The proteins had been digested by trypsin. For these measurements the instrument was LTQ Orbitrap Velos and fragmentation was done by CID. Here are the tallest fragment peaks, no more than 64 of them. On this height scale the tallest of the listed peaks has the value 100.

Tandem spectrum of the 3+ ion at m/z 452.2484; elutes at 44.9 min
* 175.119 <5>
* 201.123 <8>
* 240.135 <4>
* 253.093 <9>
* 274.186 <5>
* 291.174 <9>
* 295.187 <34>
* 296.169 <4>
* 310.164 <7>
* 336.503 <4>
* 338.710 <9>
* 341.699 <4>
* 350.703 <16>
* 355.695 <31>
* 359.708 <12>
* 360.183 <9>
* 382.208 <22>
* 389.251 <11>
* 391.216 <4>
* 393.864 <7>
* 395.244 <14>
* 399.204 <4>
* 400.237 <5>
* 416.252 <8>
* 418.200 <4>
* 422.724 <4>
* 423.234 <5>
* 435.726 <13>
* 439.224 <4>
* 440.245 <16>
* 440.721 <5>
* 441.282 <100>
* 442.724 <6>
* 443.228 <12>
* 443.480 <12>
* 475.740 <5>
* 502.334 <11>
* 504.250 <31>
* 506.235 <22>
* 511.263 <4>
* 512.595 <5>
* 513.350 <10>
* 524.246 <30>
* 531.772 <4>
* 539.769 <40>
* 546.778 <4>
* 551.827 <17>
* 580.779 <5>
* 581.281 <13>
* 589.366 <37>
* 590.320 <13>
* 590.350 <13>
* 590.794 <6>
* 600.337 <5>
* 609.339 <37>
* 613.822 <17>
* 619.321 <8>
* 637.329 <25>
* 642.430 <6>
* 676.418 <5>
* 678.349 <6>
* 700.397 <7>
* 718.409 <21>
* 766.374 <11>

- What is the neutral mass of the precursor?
  1353.723 Da, found by subtracting 1.00728 from the m/z and multiplying the difference by 3.

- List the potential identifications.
  HDIGTLESINKK
Confidence: confident

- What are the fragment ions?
  253.093 b2, 295.187 y5^2, 310.164 b6-H2O^2, 350.703 y6-H2O^2, 359.708 y6^2, 389.251 y3, 416.252 y7^2, 418.200 b8-H2O^2, 502.334 y4, 506.235 b5-H2O, 524.246 b5, 551.827 y10^2, 589.366 y5, 600.337 y11-H2O^2, 609.339 y11^2, 619.321 b6-H2O, 637.329 b6, 700.397 y6-H2O, 718.409 y6, 766.374 b7

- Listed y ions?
  y3, y4, y5, y6, y7, y10 and y11.

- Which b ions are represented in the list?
  b2, b5, b6 and b7.

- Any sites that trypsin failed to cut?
  1 found, after K11.